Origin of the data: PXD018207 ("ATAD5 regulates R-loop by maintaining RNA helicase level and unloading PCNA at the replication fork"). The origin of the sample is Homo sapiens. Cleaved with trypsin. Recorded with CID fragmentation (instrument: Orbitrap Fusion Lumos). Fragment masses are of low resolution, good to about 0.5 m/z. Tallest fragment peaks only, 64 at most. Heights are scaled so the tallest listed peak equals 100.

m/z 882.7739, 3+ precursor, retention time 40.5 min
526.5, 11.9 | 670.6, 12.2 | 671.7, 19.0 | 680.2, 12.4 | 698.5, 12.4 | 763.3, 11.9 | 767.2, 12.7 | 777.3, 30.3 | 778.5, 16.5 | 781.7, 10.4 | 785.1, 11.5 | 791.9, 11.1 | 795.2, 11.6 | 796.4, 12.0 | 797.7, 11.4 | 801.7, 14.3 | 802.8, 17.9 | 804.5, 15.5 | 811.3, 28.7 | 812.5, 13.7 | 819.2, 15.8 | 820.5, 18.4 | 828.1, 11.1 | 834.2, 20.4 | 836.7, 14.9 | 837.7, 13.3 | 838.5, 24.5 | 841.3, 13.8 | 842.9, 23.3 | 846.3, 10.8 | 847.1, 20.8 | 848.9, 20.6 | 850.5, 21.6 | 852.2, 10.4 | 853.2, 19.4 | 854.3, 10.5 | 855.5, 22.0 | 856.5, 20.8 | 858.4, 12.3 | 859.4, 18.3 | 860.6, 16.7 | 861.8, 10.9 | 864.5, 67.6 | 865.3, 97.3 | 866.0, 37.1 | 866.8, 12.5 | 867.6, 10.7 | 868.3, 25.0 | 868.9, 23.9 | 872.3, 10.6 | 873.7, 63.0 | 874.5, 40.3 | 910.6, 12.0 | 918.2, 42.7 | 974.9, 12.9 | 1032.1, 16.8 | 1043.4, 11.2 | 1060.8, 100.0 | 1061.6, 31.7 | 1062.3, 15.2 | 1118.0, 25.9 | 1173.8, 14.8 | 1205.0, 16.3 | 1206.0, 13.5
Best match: AVELLGDIVQNC[Carbamidomethyl]SLEDSQIEKER picked at isotope +1
Chance of being right: 0.15
Not ruled out: AVELLGDIVQ[Deamidated]NC[Carbamidomethyl]SLEDSQIEKER (confidence 0.10); AVELLGDIVQN[Deamidated]C[Carbamidomethyl]SLEDSQIEKER (confidence 0.05); something else (confidence 0.70)
Neutral mass: 2645.300 Da (M+1 peak)
Peak labels, assuming the first: y13^2 804.5; y15^2 918.2; y17^2 1032.1; y18^2 1060.8; y20^2 1173.8; b7 698.5; b8 811.3; b9 910.6; b8 iso1 812.5